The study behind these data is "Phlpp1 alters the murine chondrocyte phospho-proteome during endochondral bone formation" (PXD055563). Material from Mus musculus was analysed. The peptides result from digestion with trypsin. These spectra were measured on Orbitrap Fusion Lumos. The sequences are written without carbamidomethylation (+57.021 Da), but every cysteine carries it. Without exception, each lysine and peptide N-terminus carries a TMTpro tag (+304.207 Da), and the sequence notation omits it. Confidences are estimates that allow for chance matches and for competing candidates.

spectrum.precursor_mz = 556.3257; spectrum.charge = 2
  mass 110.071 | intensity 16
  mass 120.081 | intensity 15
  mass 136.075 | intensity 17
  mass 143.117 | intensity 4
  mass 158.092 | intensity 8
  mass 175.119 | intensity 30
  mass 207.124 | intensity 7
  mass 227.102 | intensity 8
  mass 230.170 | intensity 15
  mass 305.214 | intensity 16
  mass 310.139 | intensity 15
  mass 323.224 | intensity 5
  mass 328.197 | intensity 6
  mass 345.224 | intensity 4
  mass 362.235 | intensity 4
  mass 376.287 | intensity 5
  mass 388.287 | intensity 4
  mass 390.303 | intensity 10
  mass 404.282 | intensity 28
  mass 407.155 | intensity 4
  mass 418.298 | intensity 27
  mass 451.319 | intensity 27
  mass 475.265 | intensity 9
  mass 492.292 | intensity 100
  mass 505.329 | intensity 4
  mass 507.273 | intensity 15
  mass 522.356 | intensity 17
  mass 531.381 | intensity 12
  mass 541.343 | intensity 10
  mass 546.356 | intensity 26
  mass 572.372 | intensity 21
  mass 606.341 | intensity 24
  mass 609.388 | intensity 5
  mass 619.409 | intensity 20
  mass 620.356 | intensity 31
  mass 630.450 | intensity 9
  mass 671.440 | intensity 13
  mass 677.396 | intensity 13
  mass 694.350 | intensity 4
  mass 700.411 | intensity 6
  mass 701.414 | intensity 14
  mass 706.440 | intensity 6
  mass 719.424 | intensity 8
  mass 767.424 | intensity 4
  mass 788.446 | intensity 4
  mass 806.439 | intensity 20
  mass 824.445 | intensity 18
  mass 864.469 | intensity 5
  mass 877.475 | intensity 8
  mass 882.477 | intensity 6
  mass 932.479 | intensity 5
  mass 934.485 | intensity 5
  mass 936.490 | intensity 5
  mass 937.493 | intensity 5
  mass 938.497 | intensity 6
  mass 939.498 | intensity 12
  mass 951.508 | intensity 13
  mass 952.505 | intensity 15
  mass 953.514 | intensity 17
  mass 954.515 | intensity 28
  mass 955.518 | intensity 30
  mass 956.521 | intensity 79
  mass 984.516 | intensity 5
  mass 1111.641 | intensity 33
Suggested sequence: LSDFGIR (99%)
Modified residues: only the fixed ones; Monoisotopic mass: 1110.6358 Da; Precursor mass error: +0.9 ppm; Matched intensity: 36%; Bonds covered: 6 of 6; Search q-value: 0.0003; Source protein: SUMO-activating enzyme subunit 2 (Uba2, Q9Z1F9); Residues: 504-510; Neutral mass: 1110.637 Da
Identified fragments: 492.292 -> y4, 1111.641 -> precursor, 620.356 -> b3, 175.119 -> y1, 418.298 -> b1, 806.439 -> b5-H2O, 824.445 -> b5, 305.214 -> whole tag, 120.081 -> Imm-F, 390.303 -> a1, 475.265 -> y4-NH3, 158.092 -> y1-NH3, 328.197 -> y3-NH3, 767.424 -> b4, 407.155 -> internal SDFG, 345.224 -> y3, 694.350 -> y6, 505.329 -> b2